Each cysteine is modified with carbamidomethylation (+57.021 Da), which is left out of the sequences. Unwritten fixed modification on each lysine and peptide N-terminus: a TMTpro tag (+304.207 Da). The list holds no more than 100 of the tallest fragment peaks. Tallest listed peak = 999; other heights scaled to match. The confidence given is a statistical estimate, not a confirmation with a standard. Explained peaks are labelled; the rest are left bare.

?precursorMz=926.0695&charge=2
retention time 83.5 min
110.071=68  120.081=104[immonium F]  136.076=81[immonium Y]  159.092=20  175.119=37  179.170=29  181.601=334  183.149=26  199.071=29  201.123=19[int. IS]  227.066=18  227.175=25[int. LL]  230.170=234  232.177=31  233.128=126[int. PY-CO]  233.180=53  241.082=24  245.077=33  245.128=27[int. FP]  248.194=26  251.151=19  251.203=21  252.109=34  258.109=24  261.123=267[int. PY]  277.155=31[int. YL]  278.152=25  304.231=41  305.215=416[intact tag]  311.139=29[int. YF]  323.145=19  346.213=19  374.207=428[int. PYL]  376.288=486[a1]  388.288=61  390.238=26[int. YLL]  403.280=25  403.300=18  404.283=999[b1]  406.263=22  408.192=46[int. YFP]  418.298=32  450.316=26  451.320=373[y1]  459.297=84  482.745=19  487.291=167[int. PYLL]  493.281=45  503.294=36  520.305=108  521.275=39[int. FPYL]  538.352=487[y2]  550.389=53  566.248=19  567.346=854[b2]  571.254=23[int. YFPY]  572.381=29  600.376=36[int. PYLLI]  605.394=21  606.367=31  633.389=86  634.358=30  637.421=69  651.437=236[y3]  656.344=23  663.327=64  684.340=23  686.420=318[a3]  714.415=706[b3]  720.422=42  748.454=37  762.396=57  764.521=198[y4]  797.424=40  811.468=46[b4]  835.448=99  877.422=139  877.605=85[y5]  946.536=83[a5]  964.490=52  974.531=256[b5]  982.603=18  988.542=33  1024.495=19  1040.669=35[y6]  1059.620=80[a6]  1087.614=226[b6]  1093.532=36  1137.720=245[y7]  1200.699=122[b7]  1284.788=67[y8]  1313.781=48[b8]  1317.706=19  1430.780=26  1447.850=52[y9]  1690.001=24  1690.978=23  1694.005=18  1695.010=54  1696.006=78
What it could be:
1. VYFPYLLISK	99%
Modified residues: only the fixed ones | Elemental formula: C80[13C]14H145N13[15N]4O20 | Calculated mass: 1850.1203 Da | Precursor error: +2.2 ppm | Share of listed intensity explained: 73% | Cleavages seen: 9 of 9 | Protein match: DNA polymerase delta catalytic subunit (Pold1, P52431) | Position in protein: 795-804 | Precursor neutral mass: 1850.124 Da | Order not shown by the fragments: none

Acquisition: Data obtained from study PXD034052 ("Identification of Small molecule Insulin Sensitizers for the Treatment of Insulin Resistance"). Organism(s): Mus musculus. Sample details: multiplex: pooled TMTpro-16plex channels of mixed experimental conditions. Cleavage enzyme: trypsin. Mass spectrometer Orbitrap Eclipse, fragmentation HCD.